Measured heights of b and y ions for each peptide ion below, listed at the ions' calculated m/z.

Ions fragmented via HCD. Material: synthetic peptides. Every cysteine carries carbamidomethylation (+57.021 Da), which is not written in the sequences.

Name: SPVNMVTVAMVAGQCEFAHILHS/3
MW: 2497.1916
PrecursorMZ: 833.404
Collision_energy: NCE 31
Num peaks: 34
185.0921 100 b2
243.1088 97 y2
284.1605 57 b3
356.1928 54 y3
398.2034 81 b4
412.7243 6 y7^2+
469.2769 34 y4
477.2456 6 y8^2+
529.2439 76 b5
557.2609 16 y9^2+
606.3358 79 y5
628.3123 46 b6
649.8010 28 y11^2+
677.3729 42 y6
685.3195 37 y12^2+
729.3600 27 b7
734.8537 15 y13^2+
800.3740 18 y14^2+
824.4413 49 y7
828.4284 37 b8
835.8925 16 y15^2+
899.4655 92 b9
935.9506 13 y17^2+
953.4839 35 y8
985.4847 11 y18^2+
1030.5060 42 b10
1113.5146 57 y9
1241.5731 13 y10
1298.5946 89 y11
1369.6317 93 y12
1468.7002 30 y13
1599.7406 12 y14
1670.7777 12 y15
1870.8938 6 y17

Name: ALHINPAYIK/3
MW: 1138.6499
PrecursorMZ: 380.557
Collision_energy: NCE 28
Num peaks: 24
147.1128 47 y1
161.5973 1 b3^2+
185.1284 2 b2
212.1337 2 y3^2+
218.1394 1 b4^2+
260.1969 26 y2
275.1608 9 b5^2+
296.1787 56 y5^2+
322.1874 45 b3
323.6872 21 b6^2+
359.2057 2 b7^2+
423.2602 69 y3
435.2714 24 b4
440.7374 1 b8^2+
478.2716 13 y8^2+
494.2973 29 y4
534.8137 3 y9^2+
549.3143 100 b5
591.3501 22 y5
646.3671 1 b6
705.3930 2 y6
717.4042 2 b7
818.4771 3 y7
880.4676 1 b8

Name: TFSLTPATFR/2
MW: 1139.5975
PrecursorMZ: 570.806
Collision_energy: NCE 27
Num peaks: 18
175.1190 1 y1
249.1234 37 b2
296.1661 3 y5^2+
322.1874 1 y2
336.1554 14 b3
346.6899 3 y6^2+
403.2320 4 y7^2+
423.2350 1 y3
449.2395 3 b4
494.2722 2 y4
520.2822 1 y9^2+
550.2871 5 b5
591.3250 79 y5
692.3726 44 y6
718.3770 1 b7
805.4567 19 y7
892.4887 100 y8
1039.5571 1 y9

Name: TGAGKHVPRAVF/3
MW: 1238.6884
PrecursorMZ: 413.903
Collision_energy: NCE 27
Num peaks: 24
159.0764 14 b2
166.0863 24 y1
230.1135 2 b3
265.1547 1 y2
276.6481 6 b6^2+
287.1350 1 b4
295.1765 6 y5^2+
326.1823 8 b7^2+
344.7107 1 y6^2+
413.2401 12 y7^2+
415.2299 4 b5
452.7592 1 b9^2+
477.2876 2 y8^2+
488.2778 5 b10^2+
492.2929 2 y4
505.7983 11 y9^2+
537.8120 14 b11^2+
541.3169 32 y10^2+
552.2889 14 b6
569.8276 78 y11^2+
589.3456 100 y5
651.3573 4 b7
688.4141 16 y6
825.4730 14 y7

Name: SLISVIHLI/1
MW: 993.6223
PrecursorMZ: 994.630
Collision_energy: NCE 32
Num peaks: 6
201.1234 22 b2
382.2449 100 y3
401.2395 22 b4
500.3079 35 b5
750.4509 47 b7
863.5349 30 b8

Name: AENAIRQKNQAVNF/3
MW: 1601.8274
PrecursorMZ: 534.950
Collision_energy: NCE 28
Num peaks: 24
166.0863 78 y1
201.0870 55 b2
280.1292 48 y2
315.1299 14 b3
328.1797 1 b6^2+
379.1976 3 y3
386.1670 19 b4
392.2090 2 b7^2+
499.2511 5 b5
513.2780 6 b9^2+
552.7991 3 y9^2+
577.3073 12 b10^2+
578.2933 2 y5
609.3411 12 y10^2+
612.8258 35 b11^2+
644.8597 16 y11^2+
655.3522 9 b6
662.3600 47 b12^2+
701.8811 100 y12^2+
719.3815 71 b13^2+
766.4024 17 y13^2+
783.4108 10 b7
911.5057 5 b8
1025.5487 2 b9

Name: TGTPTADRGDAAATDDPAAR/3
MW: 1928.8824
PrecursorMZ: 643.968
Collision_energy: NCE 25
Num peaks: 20
159.0764 1 b2
260.1241 1 b3
373.1774 1 y7^2+
414.2459 9 y4
486.7227 1 b10^2+
522.2413 1 b11^2+
529.2729 2 y5
557.7598 2 b12^2+
593.2784 1 b13^2+
643.8022 45 b14^2+
643.8078 45 y13^2+
644.2998 100 y6
701.3157 3 b15^2+
701.3213 3 y14^2+
745.3475 4 y7
758.8292 1 b16^2+
816.3846 2 y8
878.3926 1 b19^2+
887.4218 2 y9
972.4381 1 b10

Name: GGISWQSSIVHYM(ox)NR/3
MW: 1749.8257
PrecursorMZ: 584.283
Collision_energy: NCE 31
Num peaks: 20
115.0502 5 b2
175.1190 21 y1
228.1343 32 b3
315.1663 27 b4
368.6634 20 y5^2+
418.1976 21 y6^2+
436.1973 10 y3
474.7396 7 y7^2+
518.2557 24 y8^2+
561.7717 100 y9^2+
599.2606 47 y4
625.8010 60 y10^2+
718.8406 52 y11^2+
736.3195 87 y5
762.3566 95 y12^2+
835.3879 55 y6
948.4720 9 y7
1035.5040 11 y8
1122.5360 45 y9
1250.5946 9 y10

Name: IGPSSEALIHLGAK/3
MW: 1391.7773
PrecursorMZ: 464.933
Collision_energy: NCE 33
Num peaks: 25
147.1128 32 y1
171.1128 54 b2
218.1499 8 y2
263.1608 20 y5^2+
275.1714 43 y3
319.7029 7 y6^2+
376.2449 8 y7^2+
388.2554 58 y4
411.7634 16 y8^2+
476.2847 11 y9^2+
503.2718 13 b10^2+
519.8007 35 y10^2+
525.3143 100 y5
563.3168 61 y11^2+
611.8431 44 y12^2+
638.3984 72 y6
640.3539 49 y13^2+
642.3093 13 b7
751.4825 53 y7
755.3934 4 b8
822.5196 65 y8
951.5622 27 y9
1005.5364 4 b10
1038.5942 35 y10
1125.6262 38 y11

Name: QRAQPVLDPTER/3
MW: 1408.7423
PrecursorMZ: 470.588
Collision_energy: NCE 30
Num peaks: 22
175.1190 10 y1
242.6350 15 b4^2+
251.6346 16 y4^2+
285.1670 1 b2
291.1613 20 b5^2+
304.1616 1 y2
309.1481 2 y5^2+
340.6956 6 b6^2+
356.2041 4 b3
397.2376 3 b7^2+
405.2092 6 y3
463.7507 2 y8^2+
484.2627 86 b4
502.2620 100 y4
581.3154 1 b5
617.2889 20 y5
680.3839 19 b6
730.3730 37 y6
793.4679 2 b7
829.4414 2 y7
908.4948 4 b8
926.4942 2 y8

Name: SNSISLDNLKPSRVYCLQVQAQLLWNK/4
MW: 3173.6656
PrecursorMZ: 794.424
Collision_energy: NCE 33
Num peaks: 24
147.1128 21 y1
202.0822 100 b2
261.1557 53 y2
289.1143 42 b3
402.1983 4 b4
447.2350 68 y3
560.3191 38 y4
673.4032 26 y5
801.4617 20 y6
837.9441 29 b15^2+
872.4988 55 y7
925.1655 33 y23^3+
944.4683 12 b9
962.8601 8 y24^3+
974.5015 12 b17^2+
991.8708 21 y25^3+
1000.5574 38 y8
1038.5308 24 b18^2+
1052.0620 44 y17^2+
1088.0649 13 b19^2+
1099.6259 24 y9
1116.1095 12 y18^2+
1152.0942 7 b20^2+
1251.6421 7 b22^2+

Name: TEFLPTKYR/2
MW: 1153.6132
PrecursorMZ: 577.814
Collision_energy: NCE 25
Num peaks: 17
175.1190 2 y1
231.0975 40 b2
332.6925 11 y5^2+
338.1823 2 y2
378.1660 54 b3
389.2345 5 y6^2+
462.7687 33 y7^2+
466.2773 1 y3
491.2500 11 b4
527.2900 7 y8^2+
567.3250 2 y4
588.3028 1 b5
664.3777 100 y5
777.4617 18 y6
924.5302 31 y7
980.5088 1 b8
1053.5728 1 y8